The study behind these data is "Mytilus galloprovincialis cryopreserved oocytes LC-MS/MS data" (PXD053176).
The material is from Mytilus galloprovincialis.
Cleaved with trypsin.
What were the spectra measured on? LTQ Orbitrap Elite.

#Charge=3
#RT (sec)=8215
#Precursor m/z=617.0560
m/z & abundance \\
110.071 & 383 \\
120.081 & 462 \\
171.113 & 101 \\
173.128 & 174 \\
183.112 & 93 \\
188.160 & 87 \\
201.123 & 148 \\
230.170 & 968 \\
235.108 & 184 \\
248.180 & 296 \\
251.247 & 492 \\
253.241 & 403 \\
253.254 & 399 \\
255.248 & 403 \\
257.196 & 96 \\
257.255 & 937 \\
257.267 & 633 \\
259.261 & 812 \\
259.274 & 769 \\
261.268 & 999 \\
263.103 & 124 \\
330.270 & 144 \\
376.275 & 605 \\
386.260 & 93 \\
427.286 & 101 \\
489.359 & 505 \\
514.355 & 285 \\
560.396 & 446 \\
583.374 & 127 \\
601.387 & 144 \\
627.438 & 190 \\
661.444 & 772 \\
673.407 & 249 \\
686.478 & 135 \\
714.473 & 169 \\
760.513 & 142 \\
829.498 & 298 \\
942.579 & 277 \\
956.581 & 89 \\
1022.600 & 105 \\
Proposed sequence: LGVK(tmt)SIDFVTALK(tmt) (prob. 99%)
Mods: a TMT 6/10/11-plex tag on K4 and a TMT 6/10/11-plex tag on K13
Monoisotopic mass: 1848.1490 Da
Error: -1.5 ppm
Bond coverage: 10 of 12
From protein: Uncharacterized protein (MGAL_10B092382B, A0A8B6HP92)
Measured neutral mass: 1848.146 Da
Explained peaks: imm. F at 120.081, b2 at 171.113, cleaved tag at 230.170, y1 at 376.275, y2 at 489.359, int. GVK(tmt) at 514.355, y3 at 560.396, int. GVK(tmt)S at 601.387, b4 at 627.438, y4 at 661.444, int. K(tmt)SID at 673.407, a5 at 686.478, b5 at 714.473, y5 at 760.513, b7 at 942.579, y7 at 1022.600